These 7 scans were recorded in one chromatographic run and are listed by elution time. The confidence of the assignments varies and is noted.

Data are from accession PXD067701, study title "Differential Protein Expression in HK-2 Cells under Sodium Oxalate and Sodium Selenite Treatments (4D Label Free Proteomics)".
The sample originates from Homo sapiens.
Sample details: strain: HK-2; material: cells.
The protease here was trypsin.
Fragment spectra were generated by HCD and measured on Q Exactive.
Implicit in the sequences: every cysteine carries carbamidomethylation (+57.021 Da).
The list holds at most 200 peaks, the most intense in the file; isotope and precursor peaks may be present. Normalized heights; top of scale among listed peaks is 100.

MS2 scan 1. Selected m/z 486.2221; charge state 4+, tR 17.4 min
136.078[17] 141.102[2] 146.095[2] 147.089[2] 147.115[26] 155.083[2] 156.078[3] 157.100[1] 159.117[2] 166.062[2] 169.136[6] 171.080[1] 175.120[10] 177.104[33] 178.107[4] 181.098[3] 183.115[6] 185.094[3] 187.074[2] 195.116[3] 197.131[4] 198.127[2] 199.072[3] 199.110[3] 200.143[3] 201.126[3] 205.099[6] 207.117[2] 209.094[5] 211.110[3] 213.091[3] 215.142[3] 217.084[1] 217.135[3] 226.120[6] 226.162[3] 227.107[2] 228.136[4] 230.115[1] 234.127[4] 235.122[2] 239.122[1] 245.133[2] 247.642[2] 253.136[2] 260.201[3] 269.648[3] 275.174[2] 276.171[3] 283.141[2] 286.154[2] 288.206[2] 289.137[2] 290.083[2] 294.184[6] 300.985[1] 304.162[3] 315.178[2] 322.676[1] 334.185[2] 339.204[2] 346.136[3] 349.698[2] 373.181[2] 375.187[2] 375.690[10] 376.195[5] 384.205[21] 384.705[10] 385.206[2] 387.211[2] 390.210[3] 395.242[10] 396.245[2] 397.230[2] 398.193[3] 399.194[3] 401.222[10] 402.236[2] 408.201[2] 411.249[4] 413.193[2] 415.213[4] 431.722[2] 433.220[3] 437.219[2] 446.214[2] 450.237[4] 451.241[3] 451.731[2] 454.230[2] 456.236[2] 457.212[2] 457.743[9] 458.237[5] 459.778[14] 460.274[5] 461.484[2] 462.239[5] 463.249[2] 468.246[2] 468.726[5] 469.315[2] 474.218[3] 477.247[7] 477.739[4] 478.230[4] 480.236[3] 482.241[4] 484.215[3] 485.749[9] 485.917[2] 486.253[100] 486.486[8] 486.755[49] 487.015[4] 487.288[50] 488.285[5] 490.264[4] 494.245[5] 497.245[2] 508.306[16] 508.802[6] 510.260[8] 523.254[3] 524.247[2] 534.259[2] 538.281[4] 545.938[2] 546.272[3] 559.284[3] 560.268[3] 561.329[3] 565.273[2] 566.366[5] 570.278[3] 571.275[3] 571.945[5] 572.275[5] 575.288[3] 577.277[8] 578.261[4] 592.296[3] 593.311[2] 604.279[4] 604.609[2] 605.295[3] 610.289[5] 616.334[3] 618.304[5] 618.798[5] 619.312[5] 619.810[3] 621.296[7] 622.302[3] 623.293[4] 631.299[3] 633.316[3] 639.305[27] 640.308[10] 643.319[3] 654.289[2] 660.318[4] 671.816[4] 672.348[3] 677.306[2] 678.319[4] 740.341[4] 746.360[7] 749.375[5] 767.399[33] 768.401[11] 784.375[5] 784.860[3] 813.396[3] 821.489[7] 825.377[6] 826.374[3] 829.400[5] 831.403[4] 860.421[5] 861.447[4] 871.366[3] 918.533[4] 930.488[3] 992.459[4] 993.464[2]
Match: CEQCKPFYYQHPER (confidence 0.90)
Explained peaks: imm(Y) = 136.078, y1 = 175.120, y2-H2O = 286.154, b2 = 290.083, y2 = 304.162, y3 = 401.222, y4 = 538.281, y8++ = 570.278, y9-NH3++ = 610.289, y9++ = 618.798, y6 = 829.400, y7 = 992.459, y7 isotope = 993.464

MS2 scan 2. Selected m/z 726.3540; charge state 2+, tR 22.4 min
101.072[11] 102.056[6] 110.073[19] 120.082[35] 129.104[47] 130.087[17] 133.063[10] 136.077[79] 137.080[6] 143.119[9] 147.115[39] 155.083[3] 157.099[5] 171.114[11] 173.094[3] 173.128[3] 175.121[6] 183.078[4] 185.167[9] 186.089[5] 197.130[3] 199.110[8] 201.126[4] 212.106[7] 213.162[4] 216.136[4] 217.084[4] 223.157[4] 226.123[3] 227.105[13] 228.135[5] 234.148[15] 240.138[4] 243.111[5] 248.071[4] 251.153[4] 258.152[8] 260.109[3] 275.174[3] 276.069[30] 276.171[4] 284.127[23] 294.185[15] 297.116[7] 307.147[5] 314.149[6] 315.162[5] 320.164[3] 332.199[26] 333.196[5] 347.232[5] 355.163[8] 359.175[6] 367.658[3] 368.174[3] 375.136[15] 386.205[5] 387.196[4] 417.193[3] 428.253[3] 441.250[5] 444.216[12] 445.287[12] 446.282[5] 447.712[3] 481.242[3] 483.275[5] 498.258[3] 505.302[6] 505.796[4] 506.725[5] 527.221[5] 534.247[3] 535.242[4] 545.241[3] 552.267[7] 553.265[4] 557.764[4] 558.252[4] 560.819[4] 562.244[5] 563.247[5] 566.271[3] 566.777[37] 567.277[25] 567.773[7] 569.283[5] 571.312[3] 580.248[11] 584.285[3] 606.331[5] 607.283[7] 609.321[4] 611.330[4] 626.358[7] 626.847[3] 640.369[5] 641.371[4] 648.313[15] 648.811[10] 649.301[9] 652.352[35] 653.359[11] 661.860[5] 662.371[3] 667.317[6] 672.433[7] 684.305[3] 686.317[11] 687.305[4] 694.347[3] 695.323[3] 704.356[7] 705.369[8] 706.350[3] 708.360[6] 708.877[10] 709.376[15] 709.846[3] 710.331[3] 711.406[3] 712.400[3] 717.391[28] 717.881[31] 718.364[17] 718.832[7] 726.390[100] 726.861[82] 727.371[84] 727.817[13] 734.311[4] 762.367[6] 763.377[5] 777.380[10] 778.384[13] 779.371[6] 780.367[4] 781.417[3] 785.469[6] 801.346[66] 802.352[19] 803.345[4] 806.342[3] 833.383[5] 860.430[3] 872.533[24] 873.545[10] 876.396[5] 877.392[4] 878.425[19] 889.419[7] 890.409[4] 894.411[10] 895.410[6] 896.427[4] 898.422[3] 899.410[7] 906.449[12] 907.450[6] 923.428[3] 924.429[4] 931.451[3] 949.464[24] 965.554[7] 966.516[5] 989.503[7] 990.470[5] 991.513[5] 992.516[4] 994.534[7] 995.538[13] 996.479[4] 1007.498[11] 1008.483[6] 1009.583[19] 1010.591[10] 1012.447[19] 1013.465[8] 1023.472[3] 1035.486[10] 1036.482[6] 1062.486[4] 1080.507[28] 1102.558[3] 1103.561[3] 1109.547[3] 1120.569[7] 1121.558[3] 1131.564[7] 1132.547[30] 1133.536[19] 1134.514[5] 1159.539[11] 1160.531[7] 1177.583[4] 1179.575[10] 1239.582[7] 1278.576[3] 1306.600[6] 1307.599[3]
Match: GVYPEQGDCVISK (confidence 0.99)
Explained peaks: imm(Q) = 101.072, imm(E) = 102.056, a2 = 129.104, y1-NH3 = 130.087, imm(Y) = 136.077, imm(Y) isotope = 137.080, y1 = 147.115, b2 = 157.099, y2-H2O = 216.136, y2 = 234.148, b3 = 320.164, y3 = 347.232, internal PEQ = 355.163, internal DCV = 375.136, y10-H2O++ = 557.764, y10-NH3++ = 558.252, y10++ = 566.777, y10++ isotope = 567.277, y10++ 2nd isotope = 567.773, y5 = 606.331, y11++ = 648.313, y11++ isotope = 648.811, y7 = 778.384, y8-NH3 = 889.419, y8 = 906.449, y8 isotope = 907.450, y9 = 1035.486, y9 isotope = 1036.482, y10 = 1132.547, y11-NH3 = 1278.576

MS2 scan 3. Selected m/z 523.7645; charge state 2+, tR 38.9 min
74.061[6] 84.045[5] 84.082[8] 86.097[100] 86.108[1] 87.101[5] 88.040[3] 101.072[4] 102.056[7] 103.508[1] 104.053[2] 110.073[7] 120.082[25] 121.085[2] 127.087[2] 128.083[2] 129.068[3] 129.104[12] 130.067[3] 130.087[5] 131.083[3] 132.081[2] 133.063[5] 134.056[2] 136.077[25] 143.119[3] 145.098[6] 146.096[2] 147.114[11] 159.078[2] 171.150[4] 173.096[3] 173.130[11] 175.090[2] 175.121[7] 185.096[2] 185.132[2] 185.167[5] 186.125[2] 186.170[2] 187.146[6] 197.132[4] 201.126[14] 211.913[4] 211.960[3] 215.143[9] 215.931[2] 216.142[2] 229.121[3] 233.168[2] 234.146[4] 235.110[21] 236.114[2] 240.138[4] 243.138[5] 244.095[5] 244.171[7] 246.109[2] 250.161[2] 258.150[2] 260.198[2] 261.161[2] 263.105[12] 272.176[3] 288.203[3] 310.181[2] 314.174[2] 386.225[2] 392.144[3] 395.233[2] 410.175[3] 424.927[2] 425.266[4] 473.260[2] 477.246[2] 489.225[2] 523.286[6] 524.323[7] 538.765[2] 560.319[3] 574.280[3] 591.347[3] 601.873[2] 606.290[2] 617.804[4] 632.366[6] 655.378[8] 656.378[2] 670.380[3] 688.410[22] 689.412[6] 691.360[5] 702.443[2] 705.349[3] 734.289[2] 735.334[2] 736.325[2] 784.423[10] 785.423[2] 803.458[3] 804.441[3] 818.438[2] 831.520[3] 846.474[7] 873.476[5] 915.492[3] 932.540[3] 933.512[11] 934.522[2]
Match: DFEMVHLR (confidence 0.35)
Explained peaks: imm(E-H2O) = 84.045, imm(L/I) = 86.097, imm(L/I) isotope = 87.101, a1 = 88.040, imm(E) = 102.056, imm(M) = 104.053, imm(H) = 110.073, imm(F) = 120.082, imm(F) isotope = 121.085, y1 = 175.121, a2 = 235.110, a2 isotope = 236.114, b2 = 263.105, y2 = 288.203, b3 = 392.144, y3 = 425.266, y5 = 655.378, y5 isotope = 656.378, y6 = 784.423, y6 isotope = 785.423

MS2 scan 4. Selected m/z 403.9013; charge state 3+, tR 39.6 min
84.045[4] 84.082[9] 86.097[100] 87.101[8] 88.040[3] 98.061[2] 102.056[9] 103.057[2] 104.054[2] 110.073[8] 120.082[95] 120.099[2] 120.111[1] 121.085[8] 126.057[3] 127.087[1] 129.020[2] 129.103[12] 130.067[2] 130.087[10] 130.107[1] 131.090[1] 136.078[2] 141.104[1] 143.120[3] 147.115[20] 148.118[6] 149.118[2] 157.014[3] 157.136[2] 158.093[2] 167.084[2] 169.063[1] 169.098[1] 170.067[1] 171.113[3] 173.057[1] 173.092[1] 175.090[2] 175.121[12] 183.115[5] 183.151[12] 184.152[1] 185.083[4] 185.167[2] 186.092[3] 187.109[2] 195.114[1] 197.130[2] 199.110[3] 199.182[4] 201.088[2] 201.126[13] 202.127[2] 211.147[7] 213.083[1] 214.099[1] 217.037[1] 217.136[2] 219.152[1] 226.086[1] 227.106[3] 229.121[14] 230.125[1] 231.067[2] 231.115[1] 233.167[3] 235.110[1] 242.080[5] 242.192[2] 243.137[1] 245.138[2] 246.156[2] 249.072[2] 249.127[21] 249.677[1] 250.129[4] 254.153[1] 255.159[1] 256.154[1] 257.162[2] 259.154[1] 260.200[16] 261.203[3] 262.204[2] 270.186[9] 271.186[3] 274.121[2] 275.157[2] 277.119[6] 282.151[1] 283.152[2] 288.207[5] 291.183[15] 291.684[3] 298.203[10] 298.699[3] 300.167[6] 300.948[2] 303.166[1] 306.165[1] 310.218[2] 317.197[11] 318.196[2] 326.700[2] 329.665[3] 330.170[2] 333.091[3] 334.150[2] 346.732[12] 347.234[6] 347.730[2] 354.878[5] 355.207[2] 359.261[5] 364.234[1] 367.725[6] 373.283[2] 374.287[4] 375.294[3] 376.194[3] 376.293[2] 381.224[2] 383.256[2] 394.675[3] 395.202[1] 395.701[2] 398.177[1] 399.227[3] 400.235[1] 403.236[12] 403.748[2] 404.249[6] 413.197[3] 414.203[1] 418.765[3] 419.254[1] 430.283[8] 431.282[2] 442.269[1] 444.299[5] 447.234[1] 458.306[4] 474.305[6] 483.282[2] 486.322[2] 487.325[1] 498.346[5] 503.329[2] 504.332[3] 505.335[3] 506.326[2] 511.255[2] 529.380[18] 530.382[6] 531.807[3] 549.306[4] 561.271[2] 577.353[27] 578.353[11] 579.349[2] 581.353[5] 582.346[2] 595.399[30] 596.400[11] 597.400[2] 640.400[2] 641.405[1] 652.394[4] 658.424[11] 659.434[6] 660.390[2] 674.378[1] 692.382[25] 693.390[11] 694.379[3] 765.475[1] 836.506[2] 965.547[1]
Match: FPEALGHVALR (confidence 0.40)
Explained peaks: imm(E-H2O) = 84.045, imm(L/I) = 86.097, imm(L/I) isotope = 87.101, imm(E) = 102.056, imm(H) = 110.073, imm(F) = 120.082, imm(F) isotope = 121.085, y1-NH3 = 158.093, y1 = 175.121, a2 = 217.136, y2 = 288.207, y6++ = 326.700, y10+++ = 354.878, y8++ = 418.765, y4 = 458.306, y9++ = 483.282, y10++ = 531.807, y6 = 652.394, y7 = 765.475, y8 = 836.506, y9 = 965.547

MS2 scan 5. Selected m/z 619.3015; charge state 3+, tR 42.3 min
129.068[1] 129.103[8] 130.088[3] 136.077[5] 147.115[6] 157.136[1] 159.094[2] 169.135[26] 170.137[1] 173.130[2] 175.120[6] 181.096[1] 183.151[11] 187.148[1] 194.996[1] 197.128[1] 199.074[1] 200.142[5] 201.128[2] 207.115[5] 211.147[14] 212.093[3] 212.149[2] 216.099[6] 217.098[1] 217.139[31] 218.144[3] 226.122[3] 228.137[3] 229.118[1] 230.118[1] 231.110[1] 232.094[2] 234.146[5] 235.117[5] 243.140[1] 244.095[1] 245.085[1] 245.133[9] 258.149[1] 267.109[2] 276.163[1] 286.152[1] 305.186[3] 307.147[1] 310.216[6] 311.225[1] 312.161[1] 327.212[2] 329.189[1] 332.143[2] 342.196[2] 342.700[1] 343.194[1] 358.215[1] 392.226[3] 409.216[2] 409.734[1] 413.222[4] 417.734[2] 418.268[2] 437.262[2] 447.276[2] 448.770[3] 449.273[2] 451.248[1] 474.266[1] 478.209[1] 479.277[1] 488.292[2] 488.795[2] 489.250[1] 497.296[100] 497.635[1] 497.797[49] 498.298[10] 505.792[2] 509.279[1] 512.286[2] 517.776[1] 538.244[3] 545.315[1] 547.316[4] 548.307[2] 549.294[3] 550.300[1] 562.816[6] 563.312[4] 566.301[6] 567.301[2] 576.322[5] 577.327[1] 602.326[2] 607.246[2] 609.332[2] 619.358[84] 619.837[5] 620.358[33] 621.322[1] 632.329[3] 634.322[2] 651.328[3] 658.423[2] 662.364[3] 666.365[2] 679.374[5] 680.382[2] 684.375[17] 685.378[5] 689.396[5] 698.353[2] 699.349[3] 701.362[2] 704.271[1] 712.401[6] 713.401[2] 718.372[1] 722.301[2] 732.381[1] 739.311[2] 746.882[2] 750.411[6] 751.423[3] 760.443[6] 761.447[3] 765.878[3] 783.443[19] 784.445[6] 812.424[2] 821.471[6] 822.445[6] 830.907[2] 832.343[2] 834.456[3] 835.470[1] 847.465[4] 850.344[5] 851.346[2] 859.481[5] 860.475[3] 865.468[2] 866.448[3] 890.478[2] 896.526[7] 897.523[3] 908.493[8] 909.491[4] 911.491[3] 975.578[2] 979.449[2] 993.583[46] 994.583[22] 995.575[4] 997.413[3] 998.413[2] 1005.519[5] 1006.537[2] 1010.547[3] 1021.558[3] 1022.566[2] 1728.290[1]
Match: HPDQEDQFFSLVHEK (confidence 0.90)
Explained peaks: y1-H2O = 129.103, y1-NH3 = 130.088, y1 = 147.115, y3++ = 207.115, b2 = 235.117, y2-H2O = 258.149, y2 = 276.163, b3-H2O = 332.143, y3 = 413.222, b4 = 478.209, y4 = 512.286, b5 = 607.246, b6-H2O = 704.271, y6 = 712.401, y6 isotope = 713.401, b7-H2O = 832.343, b7 = 850.344, b7 isotope = 851.346, y7 = 859.481, b8 = 997.413, b8 isotope = 998.413, y8 = 1006.537

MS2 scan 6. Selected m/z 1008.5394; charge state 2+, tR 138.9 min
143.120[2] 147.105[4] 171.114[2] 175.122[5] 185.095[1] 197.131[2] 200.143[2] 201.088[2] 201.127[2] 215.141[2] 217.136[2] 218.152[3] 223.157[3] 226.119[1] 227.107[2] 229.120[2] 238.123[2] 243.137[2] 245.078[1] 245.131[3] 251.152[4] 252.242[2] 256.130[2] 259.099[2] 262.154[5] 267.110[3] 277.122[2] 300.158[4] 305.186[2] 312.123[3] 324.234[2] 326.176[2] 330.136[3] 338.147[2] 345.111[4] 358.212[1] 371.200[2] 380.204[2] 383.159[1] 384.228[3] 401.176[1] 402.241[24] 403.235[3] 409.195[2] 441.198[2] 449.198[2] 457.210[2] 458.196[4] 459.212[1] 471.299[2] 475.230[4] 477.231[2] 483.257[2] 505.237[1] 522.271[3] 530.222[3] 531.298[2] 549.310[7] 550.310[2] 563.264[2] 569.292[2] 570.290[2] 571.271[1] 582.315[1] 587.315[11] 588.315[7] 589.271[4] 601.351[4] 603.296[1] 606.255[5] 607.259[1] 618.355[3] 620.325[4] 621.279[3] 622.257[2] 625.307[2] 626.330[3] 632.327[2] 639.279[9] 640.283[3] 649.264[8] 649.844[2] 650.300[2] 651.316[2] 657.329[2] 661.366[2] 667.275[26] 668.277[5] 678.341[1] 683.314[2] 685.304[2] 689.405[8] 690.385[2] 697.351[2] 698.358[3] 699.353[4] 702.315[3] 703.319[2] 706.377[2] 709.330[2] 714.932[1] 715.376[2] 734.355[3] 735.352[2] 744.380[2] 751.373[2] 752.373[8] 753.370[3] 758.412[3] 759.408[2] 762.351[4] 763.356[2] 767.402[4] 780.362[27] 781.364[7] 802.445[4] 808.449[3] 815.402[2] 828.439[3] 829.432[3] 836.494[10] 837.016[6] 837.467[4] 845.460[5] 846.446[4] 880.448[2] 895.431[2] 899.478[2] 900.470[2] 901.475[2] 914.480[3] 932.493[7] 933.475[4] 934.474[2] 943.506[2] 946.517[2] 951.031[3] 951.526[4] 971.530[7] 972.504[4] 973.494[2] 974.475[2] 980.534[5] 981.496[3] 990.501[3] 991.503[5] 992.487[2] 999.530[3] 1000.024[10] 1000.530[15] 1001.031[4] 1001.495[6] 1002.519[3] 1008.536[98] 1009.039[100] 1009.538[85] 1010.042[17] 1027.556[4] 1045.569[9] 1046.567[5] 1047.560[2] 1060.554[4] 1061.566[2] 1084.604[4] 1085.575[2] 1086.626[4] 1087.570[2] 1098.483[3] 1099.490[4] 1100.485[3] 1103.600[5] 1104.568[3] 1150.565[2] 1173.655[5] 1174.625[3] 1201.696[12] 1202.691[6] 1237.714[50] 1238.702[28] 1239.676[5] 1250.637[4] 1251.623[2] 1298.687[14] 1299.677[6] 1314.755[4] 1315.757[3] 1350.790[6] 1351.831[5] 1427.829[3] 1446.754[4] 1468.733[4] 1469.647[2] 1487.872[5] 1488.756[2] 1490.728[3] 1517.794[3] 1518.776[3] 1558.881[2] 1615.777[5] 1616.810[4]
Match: GIEAQACILNTTLDLLDR (confidence 0.45)
Explained peaks: a2 = 143.120, b2 = 171.114, y1 = 175.122, b3 = 300.158, b4 = 371.200, y3 = 403.235, y9-NH3++ = 522.271, b6 = 570.290, y12-NH3++ = 715.376, y7-NH3 = 828.439, y7 = 845.460, y16-H2O++ = 914.480, y8 = 946.517, parent-H2O++ = 999.530, parent-NH3++ = 1000.024, parent-NH3++ isotope = 1000.530, parent-NH3++ 2nd isotope = 1001.031, parent++ = 1008.536, parent++ isotope = 1009.039, parent++ 2nd isotope = 1009.538, parent++ 3rd isotope = 1010.042, y9 = 1060.554, y9 isotope = 1061.566, y10 = 1173.655, y12 = 1446.754, y13 = 1517.794

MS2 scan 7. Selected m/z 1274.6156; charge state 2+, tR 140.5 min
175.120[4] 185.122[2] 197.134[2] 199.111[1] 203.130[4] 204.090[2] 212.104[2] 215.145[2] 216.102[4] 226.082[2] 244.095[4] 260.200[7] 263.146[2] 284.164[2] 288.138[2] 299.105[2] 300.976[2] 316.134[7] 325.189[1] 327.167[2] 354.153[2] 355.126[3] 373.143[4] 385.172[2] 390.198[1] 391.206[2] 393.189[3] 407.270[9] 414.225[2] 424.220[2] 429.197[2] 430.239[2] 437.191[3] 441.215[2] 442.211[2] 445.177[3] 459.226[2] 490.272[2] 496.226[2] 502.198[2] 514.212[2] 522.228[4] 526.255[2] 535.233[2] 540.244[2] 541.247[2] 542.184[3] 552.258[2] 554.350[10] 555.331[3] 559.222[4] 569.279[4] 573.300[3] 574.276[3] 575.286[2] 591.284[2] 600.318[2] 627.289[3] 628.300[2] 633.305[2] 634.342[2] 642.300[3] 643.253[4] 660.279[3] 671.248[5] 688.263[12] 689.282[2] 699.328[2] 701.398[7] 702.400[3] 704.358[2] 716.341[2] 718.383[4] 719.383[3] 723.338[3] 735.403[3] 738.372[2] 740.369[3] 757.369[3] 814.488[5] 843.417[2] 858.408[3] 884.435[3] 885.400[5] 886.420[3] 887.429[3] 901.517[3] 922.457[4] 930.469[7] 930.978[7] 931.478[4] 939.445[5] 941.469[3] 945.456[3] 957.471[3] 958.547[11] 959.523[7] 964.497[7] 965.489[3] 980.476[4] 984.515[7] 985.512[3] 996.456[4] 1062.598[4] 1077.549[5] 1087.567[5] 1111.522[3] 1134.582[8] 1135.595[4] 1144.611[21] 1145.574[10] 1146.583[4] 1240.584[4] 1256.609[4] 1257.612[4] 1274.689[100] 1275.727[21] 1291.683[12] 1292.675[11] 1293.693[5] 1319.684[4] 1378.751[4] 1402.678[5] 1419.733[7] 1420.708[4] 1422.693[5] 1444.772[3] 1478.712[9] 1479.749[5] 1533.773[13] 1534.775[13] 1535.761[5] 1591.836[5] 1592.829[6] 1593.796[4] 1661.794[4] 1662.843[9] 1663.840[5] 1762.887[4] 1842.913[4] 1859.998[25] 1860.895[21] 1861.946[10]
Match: WEENEPTQNQFGEGSLFFFLK via the M+1 peak (confidence 0.99)
Explained peaks: internal GEG-H2O = 226.082, internal GEG = 244.095, y2 = 260.200, a2 = 288.138, b2 = 316.134, internal PTQ = 327.167, y3 = 407.270, internal PTQN = 441.215, b3 = 445.177, b4-NH3 = 542.184, b4 = 559.222, b5-NH3 = 671.248, b5 = 688.263, y5 = 701.398, y5 isotope = 702.400, internal PTQNQF = 716.341, y6 = 814.488, y7 = 901.517, y16++ = 930.469, y16++ isotope = 930.978, y16++ 2nd isotope = 931.478, y8 = 958.547, y9 = 1087.567, y10 = 1144.611, y11 = 1291.683, y12-NH3 = 1402.678, y12 = 1419.733, y13 = 1533.773, y13 isotope = 1534.775, y15 = 1762.887, y16-NH3 = 1842.913